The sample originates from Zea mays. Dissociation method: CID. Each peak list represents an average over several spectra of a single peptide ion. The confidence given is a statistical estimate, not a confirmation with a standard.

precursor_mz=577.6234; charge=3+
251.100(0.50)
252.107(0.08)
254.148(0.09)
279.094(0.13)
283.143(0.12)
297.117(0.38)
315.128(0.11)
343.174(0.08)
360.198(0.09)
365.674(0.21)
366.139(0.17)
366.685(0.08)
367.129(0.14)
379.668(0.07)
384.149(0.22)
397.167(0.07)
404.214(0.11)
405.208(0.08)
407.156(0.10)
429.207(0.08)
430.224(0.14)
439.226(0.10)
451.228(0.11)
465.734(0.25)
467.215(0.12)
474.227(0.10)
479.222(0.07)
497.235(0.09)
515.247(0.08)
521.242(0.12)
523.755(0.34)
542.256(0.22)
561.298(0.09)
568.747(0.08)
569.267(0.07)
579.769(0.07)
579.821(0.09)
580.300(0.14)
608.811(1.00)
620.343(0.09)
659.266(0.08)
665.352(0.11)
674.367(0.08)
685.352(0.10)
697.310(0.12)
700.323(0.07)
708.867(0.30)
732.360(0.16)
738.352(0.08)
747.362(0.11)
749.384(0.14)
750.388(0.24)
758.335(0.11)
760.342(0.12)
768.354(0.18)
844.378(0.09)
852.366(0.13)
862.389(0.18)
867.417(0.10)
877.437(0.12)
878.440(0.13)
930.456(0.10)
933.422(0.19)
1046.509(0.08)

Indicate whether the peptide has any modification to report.
No.

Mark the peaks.
608.811 = y12(2+), 297.117 = b3-18, 523.755 = y10(2+), 708.867 = y14(2+), 384.149 = b4-18, 365.674 = y7-17(2+), 933.422 = y9, 862.389 = y8, 580.300 = y11(2+), 467.215 = y9(2+), 665.352 = y13(2+), 315.128 = b3, 747.362 = y7, 685.352 = b7, 497.235 = b5-18, 844.378 = y8-18, 561.298 = y5, 1046.509 = y10, 515.247 = b5

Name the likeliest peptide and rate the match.
EGQSIGIIADGEDKNGK
Probability: 99%

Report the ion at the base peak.
m/z 608.811 is identified as y12(2+), representing the last 12 residues (GIIADGEDKNGK), charge 2+.

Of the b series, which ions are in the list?
b3, b5 and b7.

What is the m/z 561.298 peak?
At m/z 561.298: y5, corresponding to the last 5 residues (DKNGK), charge 1+.